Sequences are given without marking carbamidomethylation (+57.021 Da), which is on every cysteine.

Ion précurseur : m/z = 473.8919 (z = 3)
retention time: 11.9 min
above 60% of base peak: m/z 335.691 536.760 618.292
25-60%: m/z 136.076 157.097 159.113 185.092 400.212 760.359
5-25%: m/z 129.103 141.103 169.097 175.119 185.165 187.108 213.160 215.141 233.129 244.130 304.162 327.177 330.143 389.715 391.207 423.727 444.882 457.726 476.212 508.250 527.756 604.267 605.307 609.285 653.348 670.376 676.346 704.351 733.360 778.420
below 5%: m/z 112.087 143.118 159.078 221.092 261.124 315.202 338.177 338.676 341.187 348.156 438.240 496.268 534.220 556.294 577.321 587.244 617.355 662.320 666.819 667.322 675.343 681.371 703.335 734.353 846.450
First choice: SPYGTDEPGGQRR
Certainty: very high
Close rivals: -
Mods: none; Calculated mass: 1418.6539 Da; Mass error: +0.0 ppm; Matched intensity: 69%; Cleavages seen: 8 of 12; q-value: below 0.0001; Protein match: FHA domain-containing protein (FRAAL6520, Q0RBP1); Taxon: Frankia alni; Neutral mass: 1418.654 Da; Order not fixed by the main ion series: P8-R12
Peak identities:
| m/z | ion |
|---|---|
| 175.119 | y1 |
| 670.376 | y6 |
| 335.691 | y6 2+ |
| 400.212 | y7 2+ |
| 457.726 | y8 2+ |
| 508.250 | y9 2+ |
| 536.760 | y10 2+ |
| 618.292 | y11 2+ |
| 666.819 | y12 2+ |
| 444.882 | y12 3+ |
| 185.092 | b2 |
| 348.156 | b3 |
| 556.294 | y5-NH3 |
| 653.348 | y6-NH3 |
| 327.177 | y6-NH3 2+ |
| 391.207 | y7-H2O 2+ |
| 527.756 | y10-H2O 2+ |
| 609.285 | y11-H2O 2+ |
| 330.143 | b3-H2O |
| 157.097 | a2 |
| 159.078 | int. GT |
| 221.092 | int. YG |
| 233.129 | int. PY-CO |
| 261.124 | int. PY |
| 534.220 | int. PYGTD |
| 112.087 | imm(R-NH3) |
| 136.076 | imm(Y) |
| 667.322 | y12 2+ 13C |
Likely also present: SVGVQGDER, charge 2, m/z 473.73; its peaks: b2 187.108, b3 244.130, y2 304.162, y4 476.212, y5 604.267, y6 703.335, y7 760.359

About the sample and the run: The biological source of the sample is Frankia alni ACN14a. Experimental condition: strain: ACN14a. Proteins were cut into peptides with trypsin. The spectra were recorded on Q Exactive.